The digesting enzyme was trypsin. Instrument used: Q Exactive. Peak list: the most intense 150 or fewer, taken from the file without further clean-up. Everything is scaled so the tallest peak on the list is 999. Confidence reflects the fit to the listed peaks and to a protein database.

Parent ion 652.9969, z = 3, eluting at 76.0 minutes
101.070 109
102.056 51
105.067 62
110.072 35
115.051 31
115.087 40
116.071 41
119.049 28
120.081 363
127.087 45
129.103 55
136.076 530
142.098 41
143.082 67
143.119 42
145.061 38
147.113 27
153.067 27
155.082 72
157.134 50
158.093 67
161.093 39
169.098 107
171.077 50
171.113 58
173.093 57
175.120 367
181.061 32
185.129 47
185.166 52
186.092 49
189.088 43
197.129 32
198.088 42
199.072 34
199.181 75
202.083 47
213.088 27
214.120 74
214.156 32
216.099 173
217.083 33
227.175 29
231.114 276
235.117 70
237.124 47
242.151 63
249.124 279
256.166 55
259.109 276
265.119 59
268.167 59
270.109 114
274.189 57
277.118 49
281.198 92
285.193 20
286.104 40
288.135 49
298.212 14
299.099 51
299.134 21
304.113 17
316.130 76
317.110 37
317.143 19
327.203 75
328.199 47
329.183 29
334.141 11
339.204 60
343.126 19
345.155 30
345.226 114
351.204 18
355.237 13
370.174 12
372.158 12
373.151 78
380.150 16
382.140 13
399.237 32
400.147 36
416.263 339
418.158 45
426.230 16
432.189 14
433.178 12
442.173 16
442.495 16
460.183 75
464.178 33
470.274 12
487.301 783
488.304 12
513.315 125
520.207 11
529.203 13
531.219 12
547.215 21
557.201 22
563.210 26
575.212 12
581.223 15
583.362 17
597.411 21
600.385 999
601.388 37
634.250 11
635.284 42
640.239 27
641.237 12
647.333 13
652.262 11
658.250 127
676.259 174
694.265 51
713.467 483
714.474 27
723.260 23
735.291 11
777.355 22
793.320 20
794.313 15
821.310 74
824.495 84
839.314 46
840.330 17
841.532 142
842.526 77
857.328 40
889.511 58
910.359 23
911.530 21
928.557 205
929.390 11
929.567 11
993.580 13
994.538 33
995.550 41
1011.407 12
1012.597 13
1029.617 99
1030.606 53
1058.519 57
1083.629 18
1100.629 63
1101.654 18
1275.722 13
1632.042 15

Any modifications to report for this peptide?
Negative.

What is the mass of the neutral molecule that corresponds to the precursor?
1955.969 Da [(m/z − 1.00728) × 3].

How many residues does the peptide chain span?
It has 19 residues.

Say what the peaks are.
* 175.120 = y1+ +R
* 274.189 = y2+ +V
* 345.226 = y3+ +A
* 416.263 = y4+ +A
* 487.301 = y5+ +A
* 600.385 = y6+ +L
* 713.467 = y7+ +I
* 841.532 = y8+ +Q
* 928.557 = y9+ +S
* 1029.617 = y10+ +T
* 1100.629 = y11+ +A
* 277.118 = b2+ +EF
* 334.141 = b3+ +G
* 694.265 = b7+
* 857.328 = b8+ +Y
* 158.093 = y1-NH3+
* 328.199 = y3-NH3+
* 399.237 = y4-NH3+
* 470.274 = y5-NH3+
* 583.362 = y6-NH3+
* 824.495 = y8-NH3+
* 911.530 = y9-NH3+
* 1012.597 = y10-NH3+
* 1083.629 = y11-NH3+
* 259.109 = b2-H2O+
* 316.130 = b3-H2O+
* 373.151 = b4-H2O+
* 460.183 = b5-H2O+
* 575.212 = b6-H2O+
* 676.259 = b7-H2O+
* 839.314 = b8-H2O+
* 910.359 = b9-H2O+
* 1011.407 = b10-H2O+
* 102.056 = a1+
* 249.124 = a2+
* 647.333 = parent-NH3+++
* 115.051 = int(GG)
* 115.087 = int(AA-CO)
* 143.082 = int(AA)
* 143.119 = int(AV-CO)
* 145.061 = int(GS)
* 155.082 = int(AT-H2O)
* 157.134 = int(LA-CO)
* 161.093 = int(TS-CO)
* 171.077 = int(TS-H2O)
* 171.113 = int(AV)
* 173.093 = int(AT)
* 185.129 = int(LA)
* 189.088 = int(TS)
* 198.088 = int(SQ-H2O)
* 199.072 = int(DT-H2O)
* 199.181 = int(IL-CO)
* 202.083 = int(GGS)
* 214.120 = int(AAA)
* 214.156 = int(QI-CO)
* 216.099 = int(SQ)
* 217.083 = int(DT)
* 227.175 = int(IL)
* 237.124 = int(TY-CO)
* 242.151 = int(QI)
* 256.166 = int(LAA)
* 265.119 = int(TY)
* 286.104 = int(SDT-H2O)
* 298.212 = int(ILA)
* 304.113 = int(SDT)
* 317.110 = int(GGSD)
* 327.203 = int(LAAA)
* 329.183 = int(SQI)
* 355.237 = int(QIL)
* 101.070 = Imm-Q
* 120.081 = Imm-F
* 136.076 = Imm-Y
* 488.304 = y5+ M+1
* 601.388 = y6+ M+1
* 714.474 = y7+ M+1
* 929.567 = y9+ M+1

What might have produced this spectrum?
EFGGSDTYATSQILAAAVR, probability 99%

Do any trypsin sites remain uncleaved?
No site was missed.

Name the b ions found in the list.
b2, b3, b7 and b8.